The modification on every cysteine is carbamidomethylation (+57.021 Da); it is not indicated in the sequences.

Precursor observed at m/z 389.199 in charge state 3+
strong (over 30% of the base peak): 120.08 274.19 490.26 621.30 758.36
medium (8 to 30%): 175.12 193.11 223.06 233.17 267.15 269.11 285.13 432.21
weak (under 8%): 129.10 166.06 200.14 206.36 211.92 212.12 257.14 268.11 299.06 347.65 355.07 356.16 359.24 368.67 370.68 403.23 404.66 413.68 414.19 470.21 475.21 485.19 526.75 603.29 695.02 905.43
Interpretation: LFFHMSEVR
Conf.: 99%
Other candidates: n/a
Molecular formula: C54H80N14O13S
Share of listed intensity explained: 82%
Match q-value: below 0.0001
Neutral mass: 1164.575 Da
Order not shown by the fragments: none
Ion assignments: 175.12 (y1+) | 274.19 (y2+) | 403.23 (y3+) | 490.26 (y4+) | 621.30 (y5+) | 758.36 (y6+) | 905.43 (y7+) | 526.75 (y8++) | 603.29 (y5-H2O+) | 370.68 (y6-H2O++) | 233.17 (a2+) | 257.14 (internal FH-CO) | 269.11 (internal HM) | 285.13 (internal FH) | 432.21 (internal FFH) | 120.08 (F immonium)

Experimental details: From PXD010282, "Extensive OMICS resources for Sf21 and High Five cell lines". Species listed for the study: Spodoptera frugiperda and Trichoplusia ni. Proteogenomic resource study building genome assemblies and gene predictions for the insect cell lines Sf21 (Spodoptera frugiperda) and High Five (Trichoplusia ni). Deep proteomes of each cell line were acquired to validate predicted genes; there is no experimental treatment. Experimental condition: strain: High Five; material: cells; extract: tryptic peptides, high pH reversed-phase prefractionated; method: MaxQuant Andromeda peak list, HCD FTMS. enzyme=trypsin. Multiply charged fragments may be listed at their singly charged m/z, since the data were charge-deconvoluted.